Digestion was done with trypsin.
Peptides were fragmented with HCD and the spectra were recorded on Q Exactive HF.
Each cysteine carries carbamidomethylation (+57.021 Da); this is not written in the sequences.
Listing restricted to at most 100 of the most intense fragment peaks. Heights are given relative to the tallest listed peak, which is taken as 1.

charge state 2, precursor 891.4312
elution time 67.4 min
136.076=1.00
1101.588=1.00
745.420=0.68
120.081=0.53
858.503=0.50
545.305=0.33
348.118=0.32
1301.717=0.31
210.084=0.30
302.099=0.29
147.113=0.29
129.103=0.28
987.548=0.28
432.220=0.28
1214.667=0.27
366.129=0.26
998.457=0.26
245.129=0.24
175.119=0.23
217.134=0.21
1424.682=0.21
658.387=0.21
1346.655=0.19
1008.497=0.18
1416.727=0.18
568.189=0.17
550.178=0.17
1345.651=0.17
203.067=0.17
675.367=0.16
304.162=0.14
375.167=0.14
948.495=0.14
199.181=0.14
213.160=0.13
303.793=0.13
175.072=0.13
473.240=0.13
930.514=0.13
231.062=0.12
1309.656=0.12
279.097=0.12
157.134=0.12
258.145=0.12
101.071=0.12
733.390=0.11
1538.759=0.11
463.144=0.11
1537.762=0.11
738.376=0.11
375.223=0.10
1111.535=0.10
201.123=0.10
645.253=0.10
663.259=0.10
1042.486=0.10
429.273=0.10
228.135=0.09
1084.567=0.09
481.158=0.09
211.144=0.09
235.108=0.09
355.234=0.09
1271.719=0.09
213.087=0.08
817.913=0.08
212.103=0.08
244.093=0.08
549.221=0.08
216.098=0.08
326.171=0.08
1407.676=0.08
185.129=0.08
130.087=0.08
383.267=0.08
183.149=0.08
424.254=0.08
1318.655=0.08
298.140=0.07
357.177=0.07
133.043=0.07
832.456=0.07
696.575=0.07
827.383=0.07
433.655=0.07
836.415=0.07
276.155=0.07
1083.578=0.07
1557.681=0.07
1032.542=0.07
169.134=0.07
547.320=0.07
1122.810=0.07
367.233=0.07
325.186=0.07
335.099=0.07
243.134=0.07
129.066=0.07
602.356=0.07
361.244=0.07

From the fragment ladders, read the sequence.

The uncharged mass of the precursor at m/z 891.4312 (2+) is 1780.848 Da.

y series, C-terminal residue first, counted from water plus a proton (19.018):
y1 175.119: +156.101 = R
y2 304.162: +129.043 = E
y3 432.220: +128.058 = Q
y4 545.305: +113.085 = L/I
y5 658.387: +113.082 = L/I
y6 745.420: +87.033 = S
y7 858.503: +113.083 = L/I
y8 987.548: +129.045 = E
y9 1101.588: +114.040 = N
y10 1214.667: +113.079 = L/I
y11 1301.717: +87.050 = S
y12 1416.727: +115.010 = D
From the end of the y ladder to the whole peptide (MH+): 365.13 = an open gap

b ladder (N-terminus first), start = proton (1.007):
b2 203.067: +202.060 = maybe A + M, or D + S; order not shown
b3 366.129: +163.062 = Y
b4 481.158: +115.029 = D
b5 568.189: +87.031 = S

Reading, N- to C-terminus: <gap 202.060>YDSLNELSLLQER (unresolved stretches are given as masses). Any L could be I.

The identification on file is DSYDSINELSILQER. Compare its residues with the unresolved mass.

The gap of 202.060 is DS, calculated 202.059.
The whole peptide comes to 1780.848 Da, against 1780.848 measured.

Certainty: high
Annotated peaks:
101.07 → Q immonium
136.08 → Y immonium
175.07 → a2
175.12 → y1
201.12 → internal SI
203.07 → b2
216.10 → internal NE-CO
228.14 → internal IN
243.13 → internal EL
244.09 → internal NE
279.10 → internal YD
304.16 → y2
348.12 → b3-H2O
355.23 → internal ILQ
357.18 → internal INE
366.13 → b3
432.22 → y3
463.14 → b4-H2O
481.16 → b4
545.31 → y4
550.18 → b5-H2O
568.19 → b5
658.39 → y5
663.26 → b6-H2O
745.42 → y6
858.50 → y7
987.55 → y8
1083.58 → y9-H2O
1084.57 → y9-NH3
1101.59 → y9
1214.67 → y10
1301.72 → y11
1416.73 → y12